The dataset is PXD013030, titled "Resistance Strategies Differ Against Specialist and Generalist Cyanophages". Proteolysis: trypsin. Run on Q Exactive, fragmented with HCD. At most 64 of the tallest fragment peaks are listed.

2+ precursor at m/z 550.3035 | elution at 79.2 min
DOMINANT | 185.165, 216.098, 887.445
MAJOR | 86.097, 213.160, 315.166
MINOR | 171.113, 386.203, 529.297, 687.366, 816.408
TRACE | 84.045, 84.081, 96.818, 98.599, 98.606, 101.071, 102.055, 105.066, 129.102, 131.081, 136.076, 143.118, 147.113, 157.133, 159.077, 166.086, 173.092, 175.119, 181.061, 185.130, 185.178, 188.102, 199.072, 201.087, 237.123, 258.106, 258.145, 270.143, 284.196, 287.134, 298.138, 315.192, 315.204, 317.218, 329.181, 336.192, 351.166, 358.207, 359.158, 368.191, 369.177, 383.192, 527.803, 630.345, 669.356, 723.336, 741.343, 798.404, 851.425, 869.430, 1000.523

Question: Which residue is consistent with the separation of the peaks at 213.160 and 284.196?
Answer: The difference is 71.036, which corresponds to alanine (A), residue mass 71.037.

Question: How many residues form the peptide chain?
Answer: The peptide is 11 residues long.

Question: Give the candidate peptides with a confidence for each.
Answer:
* VIAEGTPDGLK 99%

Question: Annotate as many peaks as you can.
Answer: y1 (147.113) | y3 (317.218) | y5 (529.297) | y6 (630.345) | y7 (687.366) | y8 (816.408) | y9 (887.445) | y10 (1000.523) | b2 (213.160) | b3 (284.196) | y1-H2O (129.102) | y7-H2O (669.356) | y8-H2O (798.404) | y9-H2O (869.430) | a2 (185.165) | internal GT-CO (131.081) | internal GL-CO (143.118) | internal IA-CO (157.133) | internal GT (159.077) | internal GL (171.113) | internal AE-CO (173.092) | internal IA (185.130) | internal AE (201.087) | internal AEG (258.106) | internal AEGT (359.158) | internal PDGL (383.192) | immonium E-H2O (84.045) | immonium K-NH3 (84.081) | immonium L/I (86.097) | immonium E (102.055)

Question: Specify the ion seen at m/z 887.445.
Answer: At m/z 887.445 the ion is y9, which denotes the last 9 residues (AEGTPDGLK), charge 1+.

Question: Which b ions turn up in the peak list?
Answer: b2 and b3.

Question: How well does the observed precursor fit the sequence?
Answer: Calculation gives m/z 550.3033, hence an error of +0.3 ppm.